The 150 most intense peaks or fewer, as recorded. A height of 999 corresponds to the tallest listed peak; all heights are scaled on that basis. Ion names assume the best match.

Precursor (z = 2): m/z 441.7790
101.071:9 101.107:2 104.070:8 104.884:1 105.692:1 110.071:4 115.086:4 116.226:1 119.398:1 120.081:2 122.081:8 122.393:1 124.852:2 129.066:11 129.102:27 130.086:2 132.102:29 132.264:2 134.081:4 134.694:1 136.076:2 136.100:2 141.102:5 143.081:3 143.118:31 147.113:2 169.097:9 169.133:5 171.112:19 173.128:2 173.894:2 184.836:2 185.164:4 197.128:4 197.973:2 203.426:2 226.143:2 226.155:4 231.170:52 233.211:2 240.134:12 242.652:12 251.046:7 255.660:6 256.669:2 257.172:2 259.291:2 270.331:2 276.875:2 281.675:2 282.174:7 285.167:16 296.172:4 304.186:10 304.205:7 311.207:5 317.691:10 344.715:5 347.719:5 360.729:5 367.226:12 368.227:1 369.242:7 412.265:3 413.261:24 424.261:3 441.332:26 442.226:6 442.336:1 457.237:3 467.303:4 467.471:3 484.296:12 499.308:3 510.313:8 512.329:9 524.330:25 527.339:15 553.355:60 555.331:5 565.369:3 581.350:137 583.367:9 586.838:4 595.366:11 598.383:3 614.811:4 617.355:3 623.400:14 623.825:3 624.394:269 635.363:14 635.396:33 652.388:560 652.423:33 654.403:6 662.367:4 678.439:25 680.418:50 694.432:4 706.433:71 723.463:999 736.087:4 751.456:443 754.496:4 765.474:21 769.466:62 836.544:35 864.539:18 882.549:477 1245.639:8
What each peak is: 101.071 (a(2)); 101.107 (imm. K); 129.066 (b(2)); 132.102 (y(1)); 231.170 (y(2)); 240.134 (int PAA); 255.660 (b(5)++); 257.172 (a(3)); 282.174 (b(6)-H2O++); 285.167 (b(3)); 317.691 (b(7)-H2O++); 367.226 (b(8)-H2O++); 368.227 (int KPAA); 413.261 (b(4)); 510.313 (b(5)); 553.355 (a(6)); 581.350 (b(6)); 624.394 (a(7)); 635.363 (b(7)-NH3); 652.388 (b(7)); 723.463 (a(8)); 751.456 (b(8)); 754.496 (y(7)); 882.549 (precursor)
Peptide: GARKPAAVL
Match probability: 99%
Mods: none | Formula: C39H71N13O10 | Calculated monoisotopic mass: 881.5447 Da | Share of listed intensity explained: 80% | Protein match: 5'-3' exoribonuclease 2 (XRN2, Q9H0D6) | Location: 773-781 | Protein's organism: Homo sapiens | Order not fixed by the main ion series: G1-A2

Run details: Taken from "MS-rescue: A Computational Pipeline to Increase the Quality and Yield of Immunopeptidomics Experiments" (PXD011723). organism=Homo sapiens. Immunopeptidomics of the Jurkat T-cell leukemia line, in which HLA class I peptides were isolated after cell lysis with different detergents at concentrations above or below their critical micelle concentration. The data serve to test a computational pipeline that refines peptide-spectrum assignment using the HLA allele binding specificities of the cell line. Protease digestion: not performed. Instrument | Orbitrap Fusion Lumos.